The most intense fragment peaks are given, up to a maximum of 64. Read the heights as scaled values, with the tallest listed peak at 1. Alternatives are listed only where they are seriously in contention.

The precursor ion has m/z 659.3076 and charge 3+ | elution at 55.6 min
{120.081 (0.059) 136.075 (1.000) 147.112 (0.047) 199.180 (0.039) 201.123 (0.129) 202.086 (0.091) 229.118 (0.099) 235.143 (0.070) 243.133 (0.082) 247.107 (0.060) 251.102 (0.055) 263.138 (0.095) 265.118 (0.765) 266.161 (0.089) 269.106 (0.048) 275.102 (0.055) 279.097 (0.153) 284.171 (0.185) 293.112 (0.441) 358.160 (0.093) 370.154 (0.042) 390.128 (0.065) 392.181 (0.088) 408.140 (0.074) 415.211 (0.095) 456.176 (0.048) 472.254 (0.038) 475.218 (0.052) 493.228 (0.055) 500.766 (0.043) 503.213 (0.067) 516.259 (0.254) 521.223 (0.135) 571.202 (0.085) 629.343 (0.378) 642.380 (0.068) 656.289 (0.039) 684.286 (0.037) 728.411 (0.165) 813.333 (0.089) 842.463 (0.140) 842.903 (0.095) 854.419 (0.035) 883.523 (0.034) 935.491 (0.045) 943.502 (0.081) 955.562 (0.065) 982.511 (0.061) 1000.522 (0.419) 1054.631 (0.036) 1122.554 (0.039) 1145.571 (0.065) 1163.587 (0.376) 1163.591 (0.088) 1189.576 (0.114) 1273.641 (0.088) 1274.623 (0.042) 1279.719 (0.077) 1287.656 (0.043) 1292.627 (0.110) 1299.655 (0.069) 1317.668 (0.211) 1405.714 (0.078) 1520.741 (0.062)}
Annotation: Imm-Y (136.075); a_2+ (265.118); b_2+ (293.112); y_9+ (1000.522); y_5+ (629.343); y_10+ (1163.587); y_4+ (516.259); y_2+ (284.171); y_6+ (728.411); int(YD) (279.097); int(EYDL) (521.223); int(DL-CO) (201.123); y_11+ (1292.627); int(DL) (229.118); y_3+ (415.211); int(DLE) (358.160); y_2-H2O+ (266.161); b_6+ (813.333); int(YDL) (392.181); b_4+ (571.202); int(LE) (243.133); y_8+ (943.502); y_12+ (1405.714); int(EYD) (408.140); int(EYD-H2O) (390.128); y_10-H2O+ (1145.571); y_13+ (1520.741); y_9-H2O+ (982.511); b_2-H2O+ (275.102); int(YD-CO) (251.102); int(MH) (269.106); b_3+ (456.176); y_1+ (147.112); y_9++ (500.766); int(TMH) (370.154); y_11-H2O+ (1274.623); a_5+ (656.289); y_8++ (472.254); b_5+ (684.286)
Best candidate: YEYDLEYGTNVLTMHK (0.99)
PTMs: none; Calculated mass: 1974.9033 Da; Error: -1.2 ppm; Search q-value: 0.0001; Neutral mass: 1974.901 Da

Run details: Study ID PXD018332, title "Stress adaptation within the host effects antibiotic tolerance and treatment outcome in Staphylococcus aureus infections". Biological source: Staphylococcus aureus. Conditions of this sample: extract: insoluble protein fraction, trypsin digest. Cleavage enzyme: trypsin. Run on Q Exactive.